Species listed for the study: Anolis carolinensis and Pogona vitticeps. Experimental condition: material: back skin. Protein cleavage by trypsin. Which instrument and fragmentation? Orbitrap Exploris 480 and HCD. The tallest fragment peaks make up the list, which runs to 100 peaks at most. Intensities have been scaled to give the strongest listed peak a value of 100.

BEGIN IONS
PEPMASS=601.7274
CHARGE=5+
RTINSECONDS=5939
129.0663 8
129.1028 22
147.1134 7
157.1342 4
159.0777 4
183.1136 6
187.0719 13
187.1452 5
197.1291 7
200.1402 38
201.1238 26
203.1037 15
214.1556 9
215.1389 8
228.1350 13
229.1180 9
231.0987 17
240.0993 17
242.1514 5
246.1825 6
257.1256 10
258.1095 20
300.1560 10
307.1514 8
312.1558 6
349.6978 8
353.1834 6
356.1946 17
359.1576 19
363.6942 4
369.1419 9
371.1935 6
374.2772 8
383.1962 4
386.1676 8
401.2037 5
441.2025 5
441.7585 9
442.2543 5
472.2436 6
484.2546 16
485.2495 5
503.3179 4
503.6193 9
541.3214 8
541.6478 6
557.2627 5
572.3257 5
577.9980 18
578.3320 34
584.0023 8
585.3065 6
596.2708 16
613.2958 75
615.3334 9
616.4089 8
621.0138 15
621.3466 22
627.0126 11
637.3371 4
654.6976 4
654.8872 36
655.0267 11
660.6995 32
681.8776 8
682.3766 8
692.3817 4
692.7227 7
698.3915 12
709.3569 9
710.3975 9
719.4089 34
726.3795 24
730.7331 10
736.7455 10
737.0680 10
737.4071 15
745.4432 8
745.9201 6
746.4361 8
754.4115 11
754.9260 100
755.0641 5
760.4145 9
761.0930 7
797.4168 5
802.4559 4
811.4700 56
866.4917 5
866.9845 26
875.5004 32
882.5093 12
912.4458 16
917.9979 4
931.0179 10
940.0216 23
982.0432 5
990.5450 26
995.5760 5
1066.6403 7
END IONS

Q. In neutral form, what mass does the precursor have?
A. In daltons, 3003.601, from (m/z − 1.00728) × 5.

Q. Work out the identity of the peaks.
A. 129.10: y1-H2O, 147.11: y1, 159.08: int(AD-CO), 187.07: int(AD), 187.15: int(LT-CO), 197.13: int(LT-H2O), 200.14: a2, 201.12: int(DL-CO), 203.10: int(TE-CO), 214.16: int(LQ-CO), 215.14: int(LT), 228.14: b2, 229.12: int(DL), 231.10: int(TE), 240.10: int(QE-H2O), 242.15: int(LQ), 246.18: y2, 257.13: int(QQ), 258.11: int(QE), 300.16: int(IAD), 353.18: int(QEI-H2O), 356.19: b3, 359.16: int(TEQ), 371.19: int(QEI), 374.28: y3, 386.17: int(QQE), 401.20: int(ADLT), 441.76: y7²⁺, 472.24: int(LTEQ), 484.25: b4, 503.32: y4, 503.62: y14³⁺, 541.32: y15³⁺, 584.00: y16³⁺, 596.27: b5-NH3, 613.30: b5, 616.41: y5, 627.01: y17³⁺, 654.89: y12²⁺, 660.70: y18³⁺, 698.39: y19³⁺, 709.36: b6-NH3, 710.40: y13-H2O²⁺, 719.41: y13²⁺, 726.38: b6, 745.44: y6, 745.92: y14-H2O²⁺, 754.93: y14²⁺, 760.41: y21³⁺, 797.42: b7, 811.47: y15²⁺, 866.49: y16-H2O²⁺, 866.98: y16-NH3²⁺, 875.50: y16²⁺, 882.51: y7, 912.45: b8, 931.02: y17-H2O²⁺, 940.02: y17²⁺, 990.55: y18²⁺

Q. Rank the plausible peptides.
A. NLQQEIADLTEQIAEGGKAIHELEKVK
Reliability: high
Could also be: none

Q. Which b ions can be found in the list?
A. b2, b3, b4, b5, b6, b7 and b8.

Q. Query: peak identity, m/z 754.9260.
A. Ion: y14²⁺. m/z: 754.9260. Corresponds to the last 14 residues (AEGGKAIHELEKVK), charge 2+.

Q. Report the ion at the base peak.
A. That's y14²⁺ at m/z 754.9260, in other words the last 14 residues (AEGGKAIHELEKVK), charge 2+.

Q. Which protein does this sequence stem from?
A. Myosin-4 (LOC110075082, A0ABM5FM99, Pogona vitticeps), residues 1505 to 1531 (other genes whose proteins hold it: 1).